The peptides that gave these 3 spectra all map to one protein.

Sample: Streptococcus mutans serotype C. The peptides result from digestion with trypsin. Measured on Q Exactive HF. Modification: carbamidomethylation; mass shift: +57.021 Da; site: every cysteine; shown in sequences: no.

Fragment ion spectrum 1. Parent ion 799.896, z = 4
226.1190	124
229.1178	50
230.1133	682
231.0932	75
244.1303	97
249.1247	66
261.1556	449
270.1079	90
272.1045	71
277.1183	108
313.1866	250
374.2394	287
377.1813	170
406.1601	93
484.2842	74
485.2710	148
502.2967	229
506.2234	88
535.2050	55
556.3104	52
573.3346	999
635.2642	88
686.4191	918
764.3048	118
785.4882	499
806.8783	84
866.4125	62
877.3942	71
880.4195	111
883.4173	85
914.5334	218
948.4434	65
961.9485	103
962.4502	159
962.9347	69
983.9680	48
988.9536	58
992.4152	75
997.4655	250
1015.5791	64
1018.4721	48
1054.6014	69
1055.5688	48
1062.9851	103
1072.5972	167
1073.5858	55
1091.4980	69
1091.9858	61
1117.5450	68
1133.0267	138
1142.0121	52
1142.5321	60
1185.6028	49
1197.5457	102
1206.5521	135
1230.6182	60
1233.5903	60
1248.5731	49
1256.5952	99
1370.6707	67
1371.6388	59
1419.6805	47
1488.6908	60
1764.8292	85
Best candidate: TQFEEELDKLHNQFYAMGTEVLAQINK
How sure: 99%
Fragment annotation:
- 229.1178: internal LD
- 230.1133: b2
- 244.1303: y2-NH3
- 249.1247: internal FE-CO
- 261.1556: y2
- 277.1183: internal FE
- 313.1866: internal LAQ
- 374.2394: y3
- 377.1813: b3
- 406.1601: internal FEE
- 484.2842: y4-H2O
- 485.2710: y4-NH3
- 502.2967: y4
- 506.2234: b4
- 535.2050: internal FEEE
- 556.3104: y5-NH3
- 573.3346: y5
- 635.2642: b5
- 686.4191: y6
- 764.3048: b6
- 785.4882: y7
- 806.8783: b13 2+
- 877.3942: b7
- 880.4195: b14 2+
- 914.5334: y8
- 961.9485: b15 2+
- 962.4502: b15 2+ iso1
- 988.9536: b16-NH3 2+
- 992.4152: b8
- 997.4655: b16 2+
- 1015.5791: y9
- 1055.5688: y10-NH3
- 1062.9851: b17 2+
- 1072.5972: y10
- 1091.4980: b18 2+
- 1133.0267: b19-H2O 2+
- 1142.0121: b19 2+
- 1197.5457: b20-H2O 2+
- 1206.5521: b20 2+
- 1233.5903: b10
- 1370.6707: b11

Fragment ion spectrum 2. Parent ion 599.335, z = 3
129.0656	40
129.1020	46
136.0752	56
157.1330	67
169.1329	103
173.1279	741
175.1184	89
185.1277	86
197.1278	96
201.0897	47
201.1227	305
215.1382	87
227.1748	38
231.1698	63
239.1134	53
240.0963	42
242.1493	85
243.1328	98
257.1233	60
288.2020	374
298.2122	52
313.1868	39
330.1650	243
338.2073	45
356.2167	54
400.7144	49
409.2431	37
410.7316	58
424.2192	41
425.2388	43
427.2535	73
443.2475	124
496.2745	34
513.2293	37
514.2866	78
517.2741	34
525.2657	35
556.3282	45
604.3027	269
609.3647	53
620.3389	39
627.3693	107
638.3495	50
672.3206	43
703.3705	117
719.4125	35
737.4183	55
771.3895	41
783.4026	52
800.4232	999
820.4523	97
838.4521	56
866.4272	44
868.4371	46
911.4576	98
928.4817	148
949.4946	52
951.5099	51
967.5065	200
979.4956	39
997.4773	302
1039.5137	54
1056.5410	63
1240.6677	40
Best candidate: SLEIIALQQPVSNDLR
How sure: 99%
Fragment annotation:
- 157.1330: internal IA-CO
- 169.1329: internal PV-CO
- 173.1279: a2
- 175.1184: y1
- 185.1277: internal IA
- 197.1278: internal PV
- 201.1227: b2
- 215.1382: internal LE-CO
- 227.1748: internal II
- 242.1493: internal LQ
- 243.1328: internal LE
- 257.1233: internal QQ
- 288.2020: y2
- 298.2122: internal IIA
- 313.1868: internal ALQ
- 330.1650: b3
- 338.2073: internal LEI-H2O
- 356.2167: internal LEI
- 400.7144: y7 2+
- 425.2388: b4-H2O
- 427.2535: internal EIIA
- 443.2475: b4
- 513.2293: internal PVSND
- 517.2741: y4
- 556.3282: b5
- 604.3027: y5
- 609.3647: b6-H2O
- 627.3693: b6
- 703.3705: y6
- 783.4026: y7-NH3
- 800.4232: y7
- 911.4576: y8-NH3
- 928.4817: y8
- 1039.5137: y9-NH3
- 1056.5410: y9
- 1240.6677: y11

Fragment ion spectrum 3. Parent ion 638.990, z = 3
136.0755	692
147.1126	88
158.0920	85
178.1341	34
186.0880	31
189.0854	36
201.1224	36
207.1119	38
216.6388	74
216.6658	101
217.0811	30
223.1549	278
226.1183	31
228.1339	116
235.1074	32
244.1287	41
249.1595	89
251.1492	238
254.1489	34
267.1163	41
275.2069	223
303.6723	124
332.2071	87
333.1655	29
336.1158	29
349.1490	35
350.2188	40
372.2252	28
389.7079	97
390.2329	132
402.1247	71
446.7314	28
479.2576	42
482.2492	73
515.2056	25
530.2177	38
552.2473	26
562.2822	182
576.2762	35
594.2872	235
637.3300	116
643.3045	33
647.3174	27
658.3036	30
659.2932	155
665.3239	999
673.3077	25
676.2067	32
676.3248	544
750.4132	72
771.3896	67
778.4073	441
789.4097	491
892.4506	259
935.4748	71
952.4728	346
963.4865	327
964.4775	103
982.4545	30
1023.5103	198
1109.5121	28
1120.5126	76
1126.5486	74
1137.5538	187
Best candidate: HIVEDALNAYINGDDKK
How sure: 99%
Fragment annotation:
- 136.0755: immonium Y
- 147.1126: y1
- 158.0920: internal NA-CO
- 186.0880: internal NA
- 207.1119: internal AY-CO
- 223.1549: a2
- 228.1339: internal LN
- 235.1074: internal AY
- 244.1287: y4-H2O 2+
- 251.1492: b2
- 275.2069: y2
- 332.2071: b3-H2O
- 333.1655: b6 2+
- 349.1490: internal NAY
- 350.2188: b3
- 372.2252: y3-H2O
- 389.7079: b7 2+
- 390.2329: y3
- 402.1247: internal NGDD
- 446.7314: b8 2+
- 479.2576: b4
- 482.2492: b9 2+
- 562.2822: y5
- 576.2762: b5-H2O
- 594.2872: b5
- 637.3300: a6
- 647.3174: b6-H2O
- 659.2932: y6-NH3
- 665.3239: b6
- 676.3248: y6
- 750.4132: a7
- 778.4073: b7
- 789.4097: y7
- 892.4506: b8
- 952.4728: y8
- 963.4865: b9
- 1023.5103: y9
- 1126.5486: b10
- 1137.5538: y10

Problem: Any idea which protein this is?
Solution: Phosphate-specific transport system accessory protein PhoU (phoU, A0AAX1K416).

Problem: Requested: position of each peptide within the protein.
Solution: TQFEEELDKLHNQFYAMGTEVLAQINK (4-30), SLEIIALQQPVSNDLR (64-79), HIVEDALNAYINGDDKK (130-146).

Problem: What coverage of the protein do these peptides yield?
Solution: Coverage = 60/217 residues = 28%.